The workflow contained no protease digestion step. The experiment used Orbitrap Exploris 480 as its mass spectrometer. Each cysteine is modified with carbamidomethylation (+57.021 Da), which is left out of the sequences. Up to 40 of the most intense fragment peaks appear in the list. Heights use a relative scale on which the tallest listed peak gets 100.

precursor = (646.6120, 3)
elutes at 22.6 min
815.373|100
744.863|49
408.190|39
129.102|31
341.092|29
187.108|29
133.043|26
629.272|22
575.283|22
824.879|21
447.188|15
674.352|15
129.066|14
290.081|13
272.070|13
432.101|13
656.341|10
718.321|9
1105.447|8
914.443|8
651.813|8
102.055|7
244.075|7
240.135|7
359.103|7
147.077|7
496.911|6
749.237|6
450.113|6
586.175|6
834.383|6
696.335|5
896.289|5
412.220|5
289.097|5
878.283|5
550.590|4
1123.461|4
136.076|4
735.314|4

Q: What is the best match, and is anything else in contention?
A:
1) ECCPGYEKVPGEKGCPA | almost certain

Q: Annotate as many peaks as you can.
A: 102.055 is a1 | 133.043 is immonium C(cam) | 136.076 is immonium Y | 187.108 is y2 | 272.070 is b2-H2O | 290.081 is b2 | 408.190 is y8++ | 412.220 is internal PGEK | 432.101 is b3-H2O | 447.188 is internal PGYE | 450.113 is b3 | 496.911 is y14+++ | 575.283 is internal PGYEK | 586.175 is b5-H2O | 629.272 is internal PGEKGC | 674.352 is internal PGYEKV | 696.335 is y13++ | 718.321 is y7 | 744.863 is y14++ | 749.237 is b6-H2O | 815.373 is y8 | 824.879 is y15++ | 878.283 is b7-H2O | 896.289 is b7 | 914.443 is y9 | 1105.447 is b9-H2O | 1123.461 is b9